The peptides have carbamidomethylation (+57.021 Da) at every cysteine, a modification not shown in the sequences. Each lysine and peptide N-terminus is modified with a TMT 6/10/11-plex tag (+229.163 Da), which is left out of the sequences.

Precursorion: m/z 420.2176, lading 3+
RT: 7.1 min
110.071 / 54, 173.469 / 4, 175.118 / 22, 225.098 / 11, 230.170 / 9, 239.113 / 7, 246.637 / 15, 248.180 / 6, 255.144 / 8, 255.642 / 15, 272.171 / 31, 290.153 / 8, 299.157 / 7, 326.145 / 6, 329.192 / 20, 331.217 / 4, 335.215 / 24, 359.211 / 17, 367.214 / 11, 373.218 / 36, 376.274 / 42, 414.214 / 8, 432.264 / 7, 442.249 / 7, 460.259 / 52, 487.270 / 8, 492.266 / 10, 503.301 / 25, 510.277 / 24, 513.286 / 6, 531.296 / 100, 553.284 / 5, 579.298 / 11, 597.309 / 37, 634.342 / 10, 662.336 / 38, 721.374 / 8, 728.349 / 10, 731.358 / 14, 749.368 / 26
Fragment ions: y1 +R 175.118, y2 +P 272.171, y3 +T 373.218, y4 +H 510.277, y4++ 255.642, y5 +S 597.309, y5++ 299.157, y6 +M 728.349, b1 +E 359.211, b2 +T 460.259, b3 +A 531.296, b4 +M 662.336, b5 +S 749.368, y2-NH3 255.144, y4-H2O 492.266, y4-H2O++ 246.637, y5-H2O 579.298, y5-H2O++ 290.153, b2-H2O 442.249, b3-H2O 513.286, b5-H2O 731.358, a1 331.217, a2 432.264, a3 503.301, a4 634.342, a5 721.374, p-H2O+++ 414.214, int SH 225.098, int HT 239.113, int SHT 326.145, imm(H) 110.071, whole tag 230.170
Top candidate: ETAMSHTPR
Estimated confidence: 0.99
Mods: only the fixed ones | Elemental formula: C49[13C]4H88N15[15N]O17S | Share of listed intensity explained: 84% | Species: Chaetomium thermophilum | Residues the ladder does not order: none

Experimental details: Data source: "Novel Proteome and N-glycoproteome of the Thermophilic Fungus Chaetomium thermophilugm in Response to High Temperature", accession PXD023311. The analysed material came from Thermochaetoides thermophila. Peptides were produced with trypsin as the protease. MS/MS on Q Exactive Plus, fragmentation by HCD.